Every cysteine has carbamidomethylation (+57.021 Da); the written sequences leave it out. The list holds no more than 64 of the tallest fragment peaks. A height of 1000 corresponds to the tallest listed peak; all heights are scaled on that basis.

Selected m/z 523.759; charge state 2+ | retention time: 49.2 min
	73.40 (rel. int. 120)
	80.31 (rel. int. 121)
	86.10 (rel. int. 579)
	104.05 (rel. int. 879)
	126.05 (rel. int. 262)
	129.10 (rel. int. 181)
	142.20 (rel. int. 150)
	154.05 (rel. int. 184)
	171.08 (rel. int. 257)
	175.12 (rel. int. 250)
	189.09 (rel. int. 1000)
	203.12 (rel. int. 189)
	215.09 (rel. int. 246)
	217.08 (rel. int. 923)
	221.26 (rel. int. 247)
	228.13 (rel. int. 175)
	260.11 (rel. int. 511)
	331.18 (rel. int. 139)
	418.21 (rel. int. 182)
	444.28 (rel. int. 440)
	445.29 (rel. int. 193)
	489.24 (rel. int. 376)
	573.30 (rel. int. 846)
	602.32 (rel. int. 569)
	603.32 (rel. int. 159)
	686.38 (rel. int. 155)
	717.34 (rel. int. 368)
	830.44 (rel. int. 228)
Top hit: SELDLANER (99%)
Modified residues: none; Elemental formula: C42H71N13O18; Cleavages seen: 6 of 8; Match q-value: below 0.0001; Protein: Protein GrpE (grpE, Q04LY1); Taxon: Streptococcus pneumoniae
Ions assigned: 175.12: y1, 418.21: y3, 489.24: y4, 602.32: y5, 717.34: y6, 830.44: y7, 217.08: b2, 189.09: a2, 86.10: immonium L/I

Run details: Species listed for the study: Streptococcus pneumoniae TIGR4 and Streptococcus pneumoniae D39. Proteins were subjected to digestion with trypsin. Note that the instrument was Q Exactive HF.